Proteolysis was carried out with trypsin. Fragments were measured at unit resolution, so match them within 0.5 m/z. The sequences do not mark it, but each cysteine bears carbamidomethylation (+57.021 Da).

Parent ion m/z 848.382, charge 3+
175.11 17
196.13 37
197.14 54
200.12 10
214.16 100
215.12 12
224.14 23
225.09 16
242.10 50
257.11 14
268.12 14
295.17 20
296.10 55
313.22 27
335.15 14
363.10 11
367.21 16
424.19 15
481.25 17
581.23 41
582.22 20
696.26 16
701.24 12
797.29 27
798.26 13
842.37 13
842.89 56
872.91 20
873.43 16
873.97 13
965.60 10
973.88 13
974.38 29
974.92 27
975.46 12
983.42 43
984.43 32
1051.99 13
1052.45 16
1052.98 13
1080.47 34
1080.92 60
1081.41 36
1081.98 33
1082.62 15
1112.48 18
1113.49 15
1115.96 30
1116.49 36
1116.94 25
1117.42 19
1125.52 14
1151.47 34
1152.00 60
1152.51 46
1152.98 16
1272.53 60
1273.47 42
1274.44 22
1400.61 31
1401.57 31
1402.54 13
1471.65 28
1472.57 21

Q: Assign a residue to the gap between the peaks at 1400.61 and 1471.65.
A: Gap: 71.04 | Match: alanine (A) | Residue mass: 71.04

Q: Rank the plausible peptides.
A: QLAAGGVSDCLAKCEGETDFVCR (almost certain, 99%)

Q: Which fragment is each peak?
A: {"y1": 175.11, "a2": 214.16, "b2-H2O": 224.14, "b2": 242.10, "b3-H2O": 295.17, "b3": 313.22, "y2": 335.15, "b4-NH3": 367.21, "b5-NH3": 424.19, "b6-NH3": 481.25, "y4": 581.23, "y4 isotope": 582.22, "y5": 696.26, "y6": 797.29, "y6 isotope": 798.26, "prec-H2O^3+": 842.37, "y14^2+": 872.91, "y16^2+": 974.38, "y8": 983.42, "y8 isotope": 984.43, "y18^2+": 1051.99, "y19^2+": 1080.92, "y9": 1112.48, "y9 isotope": 1113.49, "y20^2+": 1115.96, "b12-H2O": 1125.52, "y21^2+": 1151.47, "y10": 1272.53, "y10 isotope": 1273.47, "y11": 1400.61, "y11 isotope": 1401.57, "y12": 1471.65, "y12 isotope": 1472.57}

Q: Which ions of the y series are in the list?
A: y1, y2, y4, y5, y6, y8, y9, y10, y11, y12, y14, y16, y18, y19, y20 and y21.

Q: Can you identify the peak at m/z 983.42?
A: m/z 983.42 is identified as y8, representing the last 8 residues (GETDFVCR), charge 1+.

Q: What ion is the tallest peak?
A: The ion a2 accounts for m/z 214.16: the first 2 residues (QL), charge 1+, minus CO.